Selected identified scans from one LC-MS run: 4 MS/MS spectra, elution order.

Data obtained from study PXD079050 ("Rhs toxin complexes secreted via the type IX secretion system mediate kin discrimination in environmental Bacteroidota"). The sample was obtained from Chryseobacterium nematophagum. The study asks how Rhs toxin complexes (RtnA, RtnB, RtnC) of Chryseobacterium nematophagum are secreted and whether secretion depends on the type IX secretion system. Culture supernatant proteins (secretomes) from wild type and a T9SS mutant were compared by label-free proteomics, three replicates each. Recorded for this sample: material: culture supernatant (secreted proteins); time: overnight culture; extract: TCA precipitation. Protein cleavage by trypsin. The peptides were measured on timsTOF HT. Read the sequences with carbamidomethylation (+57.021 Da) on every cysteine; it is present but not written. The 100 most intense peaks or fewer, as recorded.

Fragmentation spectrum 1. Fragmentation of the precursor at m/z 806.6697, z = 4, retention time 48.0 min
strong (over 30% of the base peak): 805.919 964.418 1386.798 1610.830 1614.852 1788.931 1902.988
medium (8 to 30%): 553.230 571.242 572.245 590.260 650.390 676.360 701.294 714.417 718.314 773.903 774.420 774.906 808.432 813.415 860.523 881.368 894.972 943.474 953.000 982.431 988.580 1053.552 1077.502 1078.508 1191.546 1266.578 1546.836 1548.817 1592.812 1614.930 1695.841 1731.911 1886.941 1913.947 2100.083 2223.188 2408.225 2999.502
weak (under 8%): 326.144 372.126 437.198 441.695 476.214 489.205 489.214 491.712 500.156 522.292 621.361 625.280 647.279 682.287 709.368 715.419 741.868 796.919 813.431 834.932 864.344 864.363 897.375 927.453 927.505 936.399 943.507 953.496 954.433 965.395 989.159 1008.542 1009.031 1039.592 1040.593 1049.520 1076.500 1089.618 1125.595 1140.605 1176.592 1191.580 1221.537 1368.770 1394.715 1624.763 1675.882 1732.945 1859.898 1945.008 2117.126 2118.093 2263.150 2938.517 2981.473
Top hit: LIPNNYTGAYTLNGGGACPSLTQPIKFEVK, probability 90%
Elemental formula: C145H227N37O44S
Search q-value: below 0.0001
Neutral mass: 3222.650 Da
Peak identities:
  326.14 int PNN
  522.29 y4
  590.26 int PNNYT
  647.28 int PNNYTG
  650.39 y5
  714.42 int PIKFEV
  715.42 int PIKFEV iso1
  860.52 y7
  894.97 y17++
  927.45 b9-NH3
  943.47 y18-NH3++
  988.58 y8
  1008.54 y19++
  1089.62 y9
  1140.61 y21++
  1191.58 b11-NH3
  1368.77 y12-H2O
  1386.80 y12
  1546.84 y13
  1731.91 y16
  1788.93 y17
  1902.99 y18
  2100.08 y20-NH3
  2117.13 y20
  2263.15 y21-NH3
  2408.23 y23

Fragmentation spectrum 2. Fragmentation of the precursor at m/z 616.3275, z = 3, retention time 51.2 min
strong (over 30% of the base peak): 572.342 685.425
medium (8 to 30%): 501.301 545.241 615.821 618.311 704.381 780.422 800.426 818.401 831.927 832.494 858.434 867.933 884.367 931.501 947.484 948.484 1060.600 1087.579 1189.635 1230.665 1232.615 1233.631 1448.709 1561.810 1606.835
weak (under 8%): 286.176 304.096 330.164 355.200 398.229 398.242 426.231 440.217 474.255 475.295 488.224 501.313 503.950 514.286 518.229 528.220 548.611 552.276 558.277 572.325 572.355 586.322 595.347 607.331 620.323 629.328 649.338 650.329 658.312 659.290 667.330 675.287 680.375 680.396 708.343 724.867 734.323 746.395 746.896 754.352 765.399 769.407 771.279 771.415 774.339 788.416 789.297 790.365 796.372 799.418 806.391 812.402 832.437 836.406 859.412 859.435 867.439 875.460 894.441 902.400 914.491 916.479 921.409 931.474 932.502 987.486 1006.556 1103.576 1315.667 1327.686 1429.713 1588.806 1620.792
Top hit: IATLDVM[Oxidation]GVLDAMPEKK, probability 95%
Elemental formula: C80H139N19O26S2
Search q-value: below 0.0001
Protein match: OmpH family outer membrane protein (D1631_04805, A0A3M7LE65)
Neutral mass: 1845.961 Da
Peak identities:
  286.18 b3
  501.30 y4
  514.29 b5
  595.35 b6-H2O
  724.87 y13++
  799.42 b8-H2O
  818.40 y7
  831.93 y15++
  858.43 y16-H2O++
  867.44 y16++
  867.93 y16++ iso1
  916.48 b9
  931.50 y8
  932.50 y8 iso1
  1087.58 y10
  1315.67 y12-H2O
  1448.71 y13
  1561.81 y14

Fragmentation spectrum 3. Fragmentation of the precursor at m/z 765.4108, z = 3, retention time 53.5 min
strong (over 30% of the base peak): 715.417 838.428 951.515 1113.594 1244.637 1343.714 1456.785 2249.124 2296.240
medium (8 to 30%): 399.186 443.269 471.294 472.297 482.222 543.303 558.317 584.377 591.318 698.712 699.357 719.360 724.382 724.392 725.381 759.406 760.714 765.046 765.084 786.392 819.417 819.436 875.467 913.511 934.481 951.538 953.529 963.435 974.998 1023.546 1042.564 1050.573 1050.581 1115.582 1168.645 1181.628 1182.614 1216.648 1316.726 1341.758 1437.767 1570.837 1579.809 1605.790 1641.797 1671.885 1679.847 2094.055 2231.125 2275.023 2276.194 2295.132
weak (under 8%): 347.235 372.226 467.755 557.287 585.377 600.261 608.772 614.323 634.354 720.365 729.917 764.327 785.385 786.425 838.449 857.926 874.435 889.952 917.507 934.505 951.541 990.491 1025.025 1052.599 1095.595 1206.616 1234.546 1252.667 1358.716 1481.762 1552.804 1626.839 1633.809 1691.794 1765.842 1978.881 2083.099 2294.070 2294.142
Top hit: KDKVIMPTEAMVLNTFESIK, probability 99%
Elemental formula: C102H172N24O31S2
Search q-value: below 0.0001
Protein match: Insulinase family protein (D1632_06190, A0A3M7L9I9)
Neutral mass: 2293.211 Da
Peak identities:
  347.24 y3
  372.23 b3
  399.19 int PTEA
  467.76 y8-NH3++
  471.29 b4
  472.30 int KVIM
  584.38 b5
  585.38 b5 iso1
  591.32 y10++
  715.42 b6
  724.39 y6
  759.41 precursor-H2O+++
  838.43 y7
  913.51 b8
  934.48 y8-NH3
  951.52 y8
  1042.56 b9
  1050.58 y9
  1095.60 b10-H2O
  1113.59 b10
  1181.63 y10
  1216.65 a11
  1244.64 b11
  1252.67 y11
  1343.71 b12
  1456.79 b13
  1552.80 b14-H2O
  1570.84 b14
  1579.81 y14
  1671.89 b15

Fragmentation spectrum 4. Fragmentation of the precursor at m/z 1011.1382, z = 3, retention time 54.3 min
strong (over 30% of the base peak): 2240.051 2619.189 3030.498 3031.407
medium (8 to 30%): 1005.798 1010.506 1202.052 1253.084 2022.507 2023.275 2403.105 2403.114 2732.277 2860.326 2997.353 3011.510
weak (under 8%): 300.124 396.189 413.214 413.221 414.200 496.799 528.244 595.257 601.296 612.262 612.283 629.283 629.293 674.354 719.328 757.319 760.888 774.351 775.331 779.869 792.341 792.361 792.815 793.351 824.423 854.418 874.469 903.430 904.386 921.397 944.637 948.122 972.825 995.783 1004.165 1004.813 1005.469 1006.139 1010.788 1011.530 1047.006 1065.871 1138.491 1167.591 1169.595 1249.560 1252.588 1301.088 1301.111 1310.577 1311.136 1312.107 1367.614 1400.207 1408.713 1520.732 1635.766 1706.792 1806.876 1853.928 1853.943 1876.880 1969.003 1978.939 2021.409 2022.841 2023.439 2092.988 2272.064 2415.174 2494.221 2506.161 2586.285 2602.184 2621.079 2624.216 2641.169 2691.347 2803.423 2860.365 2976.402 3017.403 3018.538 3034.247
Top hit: GNQIDTYFDTAVADPFRDLENDSQATK, probability 99%
Elemental formula: C130H195N35O49
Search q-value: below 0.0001
Neutral mass: 3030.393 Da
Peak identities:
  396.19 b4-NH3
  413.21 b4
  528.24 b5
  601.30 a6
  612.26 b6-NH3
  629.29 b6
  774.35 b7-H2O
  775.33 b7-NH3
  792.36 b7
  903.43 y16++
  921.40 b8-H2O
  1005.47 y9
  1047.01 y19++
  1138.49 b10-NH3
  1202.05 y21++
  1249.56 b22++
  1252.59 y22++
  1253.08 y22++ iso1
  1301.09 y23-H2O++
  1520.73 y13
  1635.77 y14
  1706.79 y15
  1876.88 y17
  2092.99 y19
  2240.05 y20
  2403.11 y21
  2602.18 y23-NH3
  2619.19 y23
  2732.28 y24
  2860.33 y25
  3031.41 precursor